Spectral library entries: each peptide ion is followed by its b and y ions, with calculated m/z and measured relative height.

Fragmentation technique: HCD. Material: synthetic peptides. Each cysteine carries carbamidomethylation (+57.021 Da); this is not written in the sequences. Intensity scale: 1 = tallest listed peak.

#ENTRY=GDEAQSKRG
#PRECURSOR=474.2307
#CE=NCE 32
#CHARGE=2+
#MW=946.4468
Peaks
173.056;0.54 "b2"
232.140;0.15 "y2"
302.098;0.44 "b3"
323.685;0.32 "y6++"
360.235;0.12 "y3"
373.135;0.11 "b4"
388.206;0.53 "y7++"
445.720;0.17 "y8++"
447.267;1.00 "y4"
575.326;0.94 "y5"
646.363;0.95 "y6"
775.406;0.44 "y7"
//

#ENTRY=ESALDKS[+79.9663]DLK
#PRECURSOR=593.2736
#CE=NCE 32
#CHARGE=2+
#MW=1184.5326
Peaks
147.113;0.42 "y1"
217.082;0.10 "b2"
260.197;1.00 "y2"
288.119;0.16 "b3"
375.224;0.06 "y3"
401.203;0.02 "b4"
485.236;0.04 "y8++"
516.230;0.06 "b5"
528.752;0.06 "y9++"
644.325;0.04 "b6"
670.317;0.05 "y5"
785.344;0.09 "y6"
898.428;0.06 "y7"
926.350;0.06 "b8"
969.465;0.05 "y8"
1056.497;0.02 "y9"
//

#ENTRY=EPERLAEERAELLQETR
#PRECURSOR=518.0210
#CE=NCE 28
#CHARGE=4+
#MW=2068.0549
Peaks
175.119;0.08 "y1"
267.138;0.05 "y4++"
276.167;0.30 "y2"
323.680;0.04 "y5++"
405.209;0.51 "y3"
533.268;1.00 "y4"
558.312;0.02 "y9++"
571.980;0.10 "y14+++"
614.994;0.06 "y15+++"
622.833;0.14 "y10++"
646.352;0.11 "y5"
655.820;0.04 "b11++"
687.355;0.66 "y11++"
712.362;0.11 "b12++"
722.873;0.17 "y12++"
759.436;0.02 "y6"
768.904;0.09 "b13++"
779.415;0.02 "y13++"
//